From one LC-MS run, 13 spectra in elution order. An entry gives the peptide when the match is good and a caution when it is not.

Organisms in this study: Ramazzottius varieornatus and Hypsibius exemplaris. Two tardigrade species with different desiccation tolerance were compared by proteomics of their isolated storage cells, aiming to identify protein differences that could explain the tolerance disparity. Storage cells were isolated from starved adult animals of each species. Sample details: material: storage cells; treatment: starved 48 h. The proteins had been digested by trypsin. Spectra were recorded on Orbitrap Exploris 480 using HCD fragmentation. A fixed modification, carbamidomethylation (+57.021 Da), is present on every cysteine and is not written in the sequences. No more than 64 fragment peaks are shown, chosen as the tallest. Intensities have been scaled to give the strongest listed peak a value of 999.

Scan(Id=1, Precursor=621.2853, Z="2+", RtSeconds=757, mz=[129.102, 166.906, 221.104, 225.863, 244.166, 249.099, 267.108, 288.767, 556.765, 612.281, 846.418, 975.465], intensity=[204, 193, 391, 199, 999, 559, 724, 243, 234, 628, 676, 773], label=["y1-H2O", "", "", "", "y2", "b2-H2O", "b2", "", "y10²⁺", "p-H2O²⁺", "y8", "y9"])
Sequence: EHEAEETTAPK (90%)
Mods: none
Matched intensity: 82%
From protein: Eukaryotic translation initiation factor 2 subunit 2 (RvY_16734-1, A0A1D1W3U8)
Residues: 85-95
Protein's organism: Ramazzottius varieornatus

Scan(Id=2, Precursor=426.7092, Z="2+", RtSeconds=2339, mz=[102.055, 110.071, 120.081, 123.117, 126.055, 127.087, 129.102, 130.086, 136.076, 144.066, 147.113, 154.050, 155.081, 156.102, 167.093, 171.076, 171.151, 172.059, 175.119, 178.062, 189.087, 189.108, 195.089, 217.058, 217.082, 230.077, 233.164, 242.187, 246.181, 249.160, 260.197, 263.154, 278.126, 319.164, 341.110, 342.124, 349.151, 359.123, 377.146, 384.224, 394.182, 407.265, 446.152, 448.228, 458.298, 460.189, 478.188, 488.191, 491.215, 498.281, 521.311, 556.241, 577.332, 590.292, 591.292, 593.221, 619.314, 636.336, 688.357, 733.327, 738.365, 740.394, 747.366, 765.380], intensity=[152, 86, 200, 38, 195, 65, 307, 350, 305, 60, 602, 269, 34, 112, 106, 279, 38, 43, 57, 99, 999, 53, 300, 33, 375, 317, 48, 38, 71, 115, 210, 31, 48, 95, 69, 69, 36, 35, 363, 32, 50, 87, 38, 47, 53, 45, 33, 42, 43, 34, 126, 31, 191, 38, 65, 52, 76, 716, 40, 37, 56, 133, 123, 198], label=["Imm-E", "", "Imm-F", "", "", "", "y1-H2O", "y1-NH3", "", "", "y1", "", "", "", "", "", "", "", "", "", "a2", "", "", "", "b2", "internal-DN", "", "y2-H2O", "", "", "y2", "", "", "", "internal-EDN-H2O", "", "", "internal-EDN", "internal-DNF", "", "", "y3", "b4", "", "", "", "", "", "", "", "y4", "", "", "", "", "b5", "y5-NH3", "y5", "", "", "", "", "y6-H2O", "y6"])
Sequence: SEDNFIK (98%)
Mods: none
Matched intensity: 60%
From protein: Enoyl reductase (ER) domain-containing protein (RvY_06986-1, A0A1D1V0F7)
Residues: 403-409
Protein's organism: Ramazzottius varieornatus

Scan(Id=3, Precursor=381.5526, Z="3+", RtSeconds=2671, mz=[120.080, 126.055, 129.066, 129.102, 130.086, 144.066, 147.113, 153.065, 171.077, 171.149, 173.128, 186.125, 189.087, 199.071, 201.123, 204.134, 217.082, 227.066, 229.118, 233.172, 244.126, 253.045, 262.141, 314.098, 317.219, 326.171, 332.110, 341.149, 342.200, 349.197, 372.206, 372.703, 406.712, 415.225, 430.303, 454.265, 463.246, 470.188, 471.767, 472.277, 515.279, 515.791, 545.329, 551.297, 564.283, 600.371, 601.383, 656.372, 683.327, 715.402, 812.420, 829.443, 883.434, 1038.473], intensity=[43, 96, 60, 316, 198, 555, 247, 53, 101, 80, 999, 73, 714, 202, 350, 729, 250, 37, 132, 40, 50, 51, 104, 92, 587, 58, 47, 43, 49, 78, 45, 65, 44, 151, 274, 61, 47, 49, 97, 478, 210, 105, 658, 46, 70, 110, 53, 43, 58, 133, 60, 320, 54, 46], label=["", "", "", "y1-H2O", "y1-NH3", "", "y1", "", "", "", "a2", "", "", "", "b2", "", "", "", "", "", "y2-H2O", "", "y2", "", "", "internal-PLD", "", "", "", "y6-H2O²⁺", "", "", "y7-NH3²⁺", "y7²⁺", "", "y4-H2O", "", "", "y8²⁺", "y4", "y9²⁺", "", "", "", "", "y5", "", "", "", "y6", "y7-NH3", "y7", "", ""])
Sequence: LSLNDKPLDK (99%)
Mods: none
Matched intensity: 42%
From protein: Uncharacterized protein (RvY_08691-1, A0A1D1V6R2)
Residues: 159-168
Protein's organism: Ramazzottius varieornatus

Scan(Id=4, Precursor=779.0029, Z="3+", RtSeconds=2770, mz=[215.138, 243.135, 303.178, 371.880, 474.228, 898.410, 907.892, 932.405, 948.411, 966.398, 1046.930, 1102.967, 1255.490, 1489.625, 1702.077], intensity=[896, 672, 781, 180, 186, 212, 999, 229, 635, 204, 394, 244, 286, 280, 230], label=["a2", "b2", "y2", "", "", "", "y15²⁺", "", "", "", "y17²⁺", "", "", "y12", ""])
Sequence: LEYDPNNPHNNEYETSDQR (60%)

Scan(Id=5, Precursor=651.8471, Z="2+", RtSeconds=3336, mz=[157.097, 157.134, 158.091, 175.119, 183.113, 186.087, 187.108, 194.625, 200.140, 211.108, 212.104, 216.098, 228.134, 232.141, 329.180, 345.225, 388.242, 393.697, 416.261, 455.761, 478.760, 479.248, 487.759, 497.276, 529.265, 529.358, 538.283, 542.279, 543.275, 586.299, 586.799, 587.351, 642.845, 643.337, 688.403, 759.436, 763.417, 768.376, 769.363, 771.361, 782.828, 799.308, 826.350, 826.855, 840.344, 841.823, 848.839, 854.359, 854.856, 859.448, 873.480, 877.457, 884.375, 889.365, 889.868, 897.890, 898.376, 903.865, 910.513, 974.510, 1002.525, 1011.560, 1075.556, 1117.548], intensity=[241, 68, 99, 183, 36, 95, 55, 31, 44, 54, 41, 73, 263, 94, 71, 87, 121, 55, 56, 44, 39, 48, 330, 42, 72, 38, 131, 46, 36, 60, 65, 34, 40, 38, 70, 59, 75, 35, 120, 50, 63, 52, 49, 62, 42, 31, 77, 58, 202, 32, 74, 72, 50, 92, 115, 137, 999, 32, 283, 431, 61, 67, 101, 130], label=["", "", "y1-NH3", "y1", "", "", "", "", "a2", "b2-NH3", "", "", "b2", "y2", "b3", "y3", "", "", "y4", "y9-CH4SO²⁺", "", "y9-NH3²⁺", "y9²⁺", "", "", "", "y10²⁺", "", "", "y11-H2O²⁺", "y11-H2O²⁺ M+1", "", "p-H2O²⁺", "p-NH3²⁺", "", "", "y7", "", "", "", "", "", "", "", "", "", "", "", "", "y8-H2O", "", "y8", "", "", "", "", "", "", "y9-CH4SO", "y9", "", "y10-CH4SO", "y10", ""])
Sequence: INTPNSM[Oxidation]IALGR (98%)
Mods: oxidation on M7
Matched intensity: 42%
From protein: Uncharacterized protein (RvY_12965-1, A0A1D1VTU0)
Residues: 272-283
Protein's organism: Ramazzottius varieornatus

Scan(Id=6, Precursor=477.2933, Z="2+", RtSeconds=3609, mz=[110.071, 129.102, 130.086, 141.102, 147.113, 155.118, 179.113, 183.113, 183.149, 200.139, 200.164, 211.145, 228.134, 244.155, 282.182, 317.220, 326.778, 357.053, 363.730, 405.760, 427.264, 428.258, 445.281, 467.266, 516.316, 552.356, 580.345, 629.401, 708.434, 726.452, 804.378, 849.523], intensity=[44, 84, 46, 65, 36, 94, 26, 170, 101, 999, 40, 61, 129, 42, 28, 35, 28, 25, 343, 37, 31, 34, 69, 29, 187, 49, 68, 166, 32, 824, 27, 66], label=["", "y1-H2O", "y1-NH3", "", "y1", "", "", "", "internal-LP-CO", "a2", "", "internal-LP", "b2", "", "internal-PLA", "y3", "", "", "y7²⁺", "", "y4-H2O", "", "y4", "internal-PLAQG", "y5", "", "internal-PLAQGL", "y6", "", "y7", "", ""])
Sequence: NLPLAQGLK (98%)
Mods: none
Matched intensity: 81%
From protein: aldehyde dehydrogenase (NAD(+)) (RvY_07732-1, A0A1D1V8A1)
Residues: 531-539
Protein's organism: Ramazzottius varieornatus

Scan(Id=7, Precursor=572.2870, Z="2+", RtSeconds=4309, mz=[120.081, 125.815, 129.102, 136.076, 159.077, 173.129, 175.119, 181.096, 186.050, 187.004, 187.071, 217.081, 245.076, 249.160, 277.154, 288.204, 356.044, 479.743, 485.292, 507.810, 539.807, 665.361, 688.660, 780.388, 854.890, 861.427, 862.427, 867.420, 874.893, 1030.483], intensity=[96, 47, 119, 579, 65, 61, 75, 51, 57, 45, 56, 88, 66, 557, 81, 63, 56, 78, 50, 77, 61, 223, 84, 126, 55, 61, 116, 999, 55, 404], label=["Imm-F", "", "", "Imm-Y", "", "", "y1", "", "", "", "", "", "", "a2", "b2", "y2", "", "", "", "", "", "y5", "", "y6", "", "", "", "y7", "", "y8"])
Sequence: IYSDFTEIR (98%)
Mods: none
Matched intensity: 70%
From protein: dynamin GTPase (RvY_02364-1, A0A1D1UJF8)
Residues: 100-108
Protein's organism: Ramazzottius varieornatus

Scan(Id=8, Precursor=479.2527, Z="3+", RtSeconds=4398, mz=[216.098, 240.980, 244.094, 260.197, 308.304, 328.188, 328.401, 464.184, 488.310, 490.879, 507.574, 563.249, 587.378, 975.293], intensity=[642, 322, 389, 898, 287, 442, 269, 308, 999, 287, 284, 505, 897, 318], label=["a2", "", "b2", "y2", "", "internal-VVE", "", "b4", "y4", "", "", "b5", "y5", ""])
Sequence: NEYGVASQVVELK (98%)
Mods: none
Matched intensity: 74%
From protein: Ig-like domain-containing protein (RvY_08844-1, A0A1D1V7A0)
Residues: 336-348
Protein's organism: Ramazzottius varieornatus

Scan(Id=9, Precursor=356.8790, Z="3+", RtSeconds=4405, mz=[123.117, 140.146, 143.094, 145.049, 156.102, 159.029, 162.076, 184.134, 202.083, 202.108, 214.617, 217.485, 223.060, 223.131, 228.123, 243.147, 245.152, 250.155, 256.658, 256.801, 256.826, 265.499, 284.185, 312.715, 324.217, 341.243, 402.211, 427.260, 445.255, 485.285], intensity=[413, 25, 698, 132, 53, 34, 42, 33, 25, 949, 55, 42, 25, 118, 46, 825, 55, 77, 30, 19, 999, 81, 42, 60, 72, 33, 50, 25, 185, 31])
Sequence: none found

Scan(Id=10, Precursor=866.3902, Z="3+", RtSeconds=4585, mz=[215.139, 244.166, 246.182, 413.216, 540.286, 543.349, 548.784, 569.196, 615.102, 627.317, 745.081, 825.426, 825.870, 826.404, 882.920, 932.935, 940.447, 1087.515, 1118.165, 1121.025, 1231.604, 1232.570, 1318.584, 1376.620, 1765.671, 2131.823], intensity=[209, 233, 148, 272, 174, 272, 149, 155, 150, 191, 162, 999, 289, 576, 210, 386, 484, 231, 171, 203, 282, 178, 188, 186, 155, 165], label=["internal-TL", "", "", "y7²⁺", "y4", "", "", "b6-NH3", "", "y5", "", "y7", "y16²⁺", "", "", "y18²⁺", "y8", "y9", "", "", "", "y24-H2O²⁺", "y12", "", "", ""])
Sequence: DAGNNNFTLSSTGSGSFDPTSHVER (90%)
Mods: none
Matched intensity: 55%
From protein: Choline/carnitine acyltransferase domain-containing protein (RvY_14218-1, A0A1D1VUF6)
Residues: 416-440
Protein's organism: Ramazzottius varieornatus

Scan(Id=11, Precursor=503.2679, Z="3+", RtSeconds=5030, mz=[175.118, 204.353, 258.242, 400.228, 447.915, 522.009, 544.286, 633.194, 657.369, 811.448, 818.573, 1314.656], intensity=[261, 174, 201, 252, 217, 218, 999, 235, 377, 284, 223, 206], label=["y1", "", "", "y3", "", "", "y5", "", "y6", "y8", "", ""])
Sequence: ITFTAYGPLGSPQR (90%)
Mods: none
Matched intensity: 60%

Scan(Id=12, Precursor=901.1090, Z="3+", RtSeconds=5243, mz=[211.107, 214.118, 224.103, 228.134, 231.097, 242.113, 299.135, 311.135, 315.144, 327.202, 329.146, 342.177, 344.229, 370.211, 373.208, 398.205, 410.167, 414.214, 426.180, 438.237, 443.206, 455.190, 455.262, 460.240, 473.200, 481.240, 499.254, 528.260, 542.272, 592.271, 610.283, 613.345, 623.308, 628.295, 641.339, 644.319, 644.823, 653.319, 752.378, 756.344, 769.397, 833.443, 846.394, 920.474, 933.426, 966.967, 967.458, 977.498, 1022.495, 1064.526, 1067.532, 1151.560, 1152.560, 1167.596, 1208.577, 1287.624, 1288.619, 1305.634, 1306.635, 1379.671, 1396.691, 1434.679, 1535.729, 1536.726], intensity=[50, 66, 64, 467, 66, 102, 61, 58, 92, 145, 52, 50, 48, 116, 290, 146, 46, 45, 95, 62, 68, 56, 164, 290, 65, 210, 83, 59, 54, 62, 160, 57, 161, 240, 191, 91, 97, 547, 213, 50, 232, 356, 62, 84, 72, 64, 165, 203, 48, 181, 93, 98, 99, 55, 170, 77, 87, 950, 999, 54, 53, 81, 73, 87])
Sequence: no peptide assigned

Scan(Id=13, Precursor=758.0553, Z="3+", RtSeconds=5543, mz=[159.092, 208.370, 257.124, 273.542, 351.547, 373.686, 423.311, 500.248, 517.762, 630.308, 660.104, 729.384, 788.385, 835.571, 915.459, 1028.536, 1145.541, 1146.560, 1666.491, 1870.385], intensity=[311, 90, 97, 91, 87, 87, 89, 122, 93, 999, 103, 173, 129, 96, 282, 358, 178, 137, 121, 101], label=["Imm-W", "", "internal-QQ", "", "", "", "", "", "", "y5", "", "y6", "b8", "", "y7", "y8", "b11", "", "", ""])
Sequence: VGSTSENITQQVLWVPEEQK (90%)
Mods: none
Matched intensity: 67%
From protein: RNA helicase (RvY_01609-1, A0A1D1UKD7)
Residues: 559-578
Protein's organism: Ramazzottius varieornatus